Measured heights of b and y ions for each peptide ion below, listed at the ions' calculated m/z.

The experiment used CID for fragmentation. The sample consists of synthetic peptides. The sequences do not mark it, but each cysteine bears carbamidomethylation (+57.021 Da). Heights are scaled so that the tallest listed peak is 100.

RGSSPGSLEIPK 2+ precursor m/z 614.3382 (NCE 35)
```
244.17;32 y(2)
357.25;7 y(3)
372.22;1 y(7)^2
388.19;2 b(4)
436.22;7 b(9)^2
486.29;1 y(4)
492.76;1 b(10)^2
541.29;1 b(11)^2
599.38;3 y(5)
629.30;3 b(7)
742.38;4 b(8)
743.43;2 y(7)
840.48;2 y(8)
871.43;44 b(9)
984.51;100 b(10)
1071.57;2 y(11)
```

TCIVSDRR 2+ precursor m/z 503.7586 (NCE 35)
```
175.12;29 y(1)
262.09;29 b(2)
316.68;4 y(5)^2
331.22;100 y(2)
373.22;7 y(6)^2
375.17;39 b(3)
416.70;3 b(7)^2
446.25;13 y(3)
453.23;9 y(7)^2
474.24;27 b(4)
533.28;6 y(4)
561.27;4 b(5)
632.35;12 y(5)
676.30;41 b(6)
745.43;6 y(6)
832.40;10 b(7)
```

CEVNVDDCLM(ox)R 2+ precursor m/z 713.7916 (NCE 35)
```
290.08;18 b(2)
322.15;15 y(2)
389.15;33 b(3)
435.24;7 y(3)
503.19;16 b(4)
519.72;3 y(8)^2
569.26;7 y(9)^2
595.27;15 y(4)
602.26;33 b(5)
825.32;100 y(6)
832.31;8 b(7)
924.39;30 y(7)
992.34;3 b(8)
1038.43;56 y(8)
1105.43;3 b(9)
1137.50;30 y(9)
1252.46;8 b(10)
```

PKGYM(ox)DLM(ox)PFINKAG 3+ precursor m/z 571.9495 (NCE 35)
```
226.15;3 b(2)
275.17;1 y(3)
373.71;44 y(7)^2
389.21;6 y(4)
411.20;6 b(7)^2
446.24;1 b(4)
447.23;16 y(8)^2
484.71;75 b(8)^2
502.30;15 y(5)
503.77;9 y(9)^2
533.24;3 b(9)^2
561.29;2 y(10)^2
593.28;8 b(5)
606.78;10 b(10)^2
634.80;2 y(11)^2
649.37;6 y(6)
663.32;6 b(11)^2
708.30;7 b(6)
720.34;4 b(12)^2
744.85;2 y(13)^2
746.42;100 y(7)
784.39;11 b(13)^2
819.90;3 b(14)^2
821.39;12 b(7)
893.45;5 y(8)
968.42;25 b(8)
```